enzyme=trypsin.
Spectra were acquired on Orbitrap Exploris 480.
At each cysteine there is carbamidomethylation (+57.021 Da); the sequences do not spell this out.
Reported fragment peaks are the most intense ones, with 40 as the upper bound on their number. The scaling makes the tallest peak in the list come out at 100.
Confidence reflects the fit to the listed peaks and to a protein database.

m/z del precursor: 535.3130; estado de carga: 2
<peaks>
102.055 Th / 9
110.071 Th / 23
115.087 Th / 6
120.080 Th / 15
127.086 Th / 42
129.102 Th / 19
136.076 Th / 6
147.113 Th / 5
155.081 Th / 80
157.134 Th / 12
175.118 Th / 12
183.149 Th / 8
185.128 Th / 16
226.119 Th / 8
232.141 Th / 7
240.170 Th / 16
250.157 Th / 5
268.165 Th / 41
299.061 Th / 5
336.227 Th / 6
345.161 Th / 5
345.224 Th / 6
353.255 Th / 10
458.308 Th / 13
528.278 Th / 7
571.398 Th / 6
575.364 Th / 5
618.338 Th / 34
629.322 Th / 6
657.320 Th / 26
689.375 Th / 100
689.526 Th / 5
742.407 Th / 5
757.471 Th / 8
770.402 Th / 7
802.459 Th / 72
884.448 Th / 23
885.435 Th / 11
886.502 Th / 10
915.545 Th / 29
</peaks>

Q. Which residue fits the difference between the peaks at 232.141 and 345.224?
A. A residue mass of 113.084, that of leucine or isoleucine (L/I), matches the observed gap of 113.083.

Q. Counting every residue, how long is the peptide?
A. It contains 10 residues.

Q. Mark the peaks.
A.
689.375 y6
155.081 b2
802.459 y7
127.086 a2
268.165 b3
618.338 y5
915.545 y8
185.128 internal LA
240.170 a3
458.308 y4
157.134 internal LA-28
175.118 y1
232.141 y2
345.224 y3
250.157 b3-18
345.161 internal LAC

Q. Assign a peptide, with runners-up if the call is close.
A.
1) GPLLACLLGR (0.99)

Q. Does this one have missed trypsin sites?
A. None were missed.